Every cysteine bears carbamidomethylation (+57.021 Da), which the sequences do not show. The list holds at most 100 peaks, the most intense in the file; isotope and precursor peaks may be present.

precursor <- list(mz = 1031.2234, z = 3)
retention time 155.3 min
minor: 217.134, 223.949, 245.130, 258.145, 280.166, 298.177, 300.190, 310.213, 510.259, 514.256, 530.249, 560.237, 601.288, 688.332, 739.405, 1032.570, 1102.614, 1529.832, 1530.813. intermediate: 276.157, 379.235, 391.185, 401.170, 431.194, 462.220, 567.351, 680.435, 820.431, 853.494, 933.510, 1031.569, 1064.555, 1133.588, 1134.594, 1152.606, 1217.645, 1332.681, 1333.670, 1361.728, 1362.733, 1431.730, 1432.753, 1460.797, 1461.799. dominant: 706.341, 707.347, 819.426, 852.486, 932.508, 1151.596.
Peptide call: IPTVGVIGDPDSPLVSLVDDAVLLPFADEK (very high)
Mods: none | Calculated mass: 3090.6376 Da | Precursor mass error: +3.5 ppm | Intensity explained: 89% | Protein match: Sugar isomerase (PWF71_00590, A0AAJ5VBH7)
Identified fragments: 217.134 int(PF-CO) | 245.130 int(PF) | 258.145 y2-H2O | 276.157 y2 | 280.166 int(PTV-H2O) | 298.177 int(PTV) | 300.190 int(LVS) | 310.213 int(PLV) | 391.185 y3 | 401.170 int(VDDA) | 431.194 int(PFAD) | 462.220 y4 | 510.259 int(PDSPL) | 560.237 int(PFADE) | 567.351 b6 | 680.435 b7 | 688.332 y6-H2O | 706.341 y6 | 707.347 y6 isotope | 819.426 y7 | 820.431 y7 isotope | 852.486 b9 | 853.494 b9 isotope | 932.508 y8 | 933.510 y8 isotope | 1064.555 b11 | 1102.614 y10 | 1133.588 b12-H2O | 1134.594 b12-H2O isotope | 1151.596 b12 | 1152.606 b12 isotope | 1217.645 y11 | 1332.681 y12 | 1361.728 b14 | 1362.733 b14 isotope | 1431.730 y13 | 1432.753 y28-NH3 2+ | 1460.797 b15 | 1461.799 b15 isotope | 1529.832 b16-H2O

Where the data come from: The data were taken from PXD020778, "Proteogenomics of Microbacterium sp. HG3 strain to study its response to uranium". Sampled organism(s): Microbacterium sp. Conditions of this sample: strain: HG3. Cleavage enzyme: trypsin. Spectra were acquired on Q Exactive HF.